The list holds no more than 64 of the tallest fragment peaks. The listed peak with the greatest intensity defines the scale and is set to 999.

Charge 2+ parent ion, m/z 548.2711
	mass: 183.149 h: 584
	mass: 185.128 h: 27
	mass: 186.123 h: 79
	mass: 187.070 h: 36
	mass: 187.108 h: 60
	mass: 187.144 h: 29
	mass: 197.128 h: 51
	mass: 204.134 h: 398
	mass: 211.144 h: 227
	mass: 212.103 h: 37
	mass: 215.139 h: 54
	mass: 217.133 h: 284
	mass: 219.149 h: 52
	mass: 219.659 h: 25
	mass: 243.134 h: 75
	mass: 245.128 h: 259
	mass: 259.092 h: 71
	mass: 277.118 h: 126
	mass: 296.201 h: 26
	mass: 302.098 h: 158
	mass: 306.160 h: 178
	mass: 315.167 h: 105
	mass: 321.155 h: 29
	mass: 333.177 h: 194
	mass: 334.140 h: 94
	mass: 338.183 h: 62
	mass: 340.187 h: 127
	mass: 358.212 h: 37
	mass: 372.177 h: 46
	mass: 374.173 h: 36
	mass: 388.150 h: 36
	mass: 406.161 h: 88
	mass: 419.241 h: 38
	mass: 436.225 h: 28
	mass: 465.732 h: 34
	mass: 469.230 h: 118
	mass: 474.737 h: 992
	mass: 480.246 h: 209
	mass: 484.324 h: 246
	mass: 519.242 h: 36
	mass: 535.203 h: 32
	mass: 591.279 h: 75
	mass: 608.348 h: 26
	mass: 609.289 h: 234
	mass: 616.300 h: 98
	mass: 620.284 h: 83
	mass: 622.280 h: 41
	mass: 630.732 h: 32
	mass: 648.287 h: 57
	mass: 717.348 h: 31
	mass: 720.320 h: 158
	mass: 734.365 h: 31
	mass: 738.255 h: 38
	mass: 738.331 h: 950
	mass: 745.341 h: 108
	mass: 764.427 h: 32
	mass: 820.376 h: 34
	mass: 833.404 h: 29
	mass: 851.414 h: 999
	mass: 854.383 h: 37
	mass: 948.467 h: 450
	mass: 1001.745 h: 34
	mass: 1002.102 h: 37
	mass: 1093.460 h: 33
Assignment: FPIEEFEGK (0.99)
Theoretical neutral mass: 1094.5284 Da
Bonds covered: 7 of 8
Observed mass: 1094.528 Da
Fragment assignments:
183.149  PI-CO internal
186.123  y2-H2O
187.070  EG internal
187.108  y2-NH3
204.134  y2
211.144  PI internal
215.139  IE-CO internal
217.133  a2
243.134  IE internal
245.128  b2
259.092  EE internal
277.118  EF internal
315.167  y3-H2O
333.177  y3
334.140  FEG internal
340.187  PIE internal
358.212  b3
372.177  IEE internal
388.150  EEF-H2O internal
406.161  EEF internal
465.732  y8-H2O++
469.230  PIEE internal
474.737  y8++
480.246  y4
519.242  IEEF internal
535.203  EEFE internal
591.279  y5-H2O
609.289  y5
616.300  b5
720.320  y6-H2O
738.331  y6
745.341  PIEEFE internal
833.404  y7-H2O
851.414  y7
948.467  y8

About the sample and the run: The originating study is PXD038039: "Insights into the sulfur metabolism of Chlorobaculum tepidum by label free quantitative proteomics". The biological source of the sample is Chlorobaculum tepidum TLS. The proteins were cleaved with trypsin. Frag. method: HCD.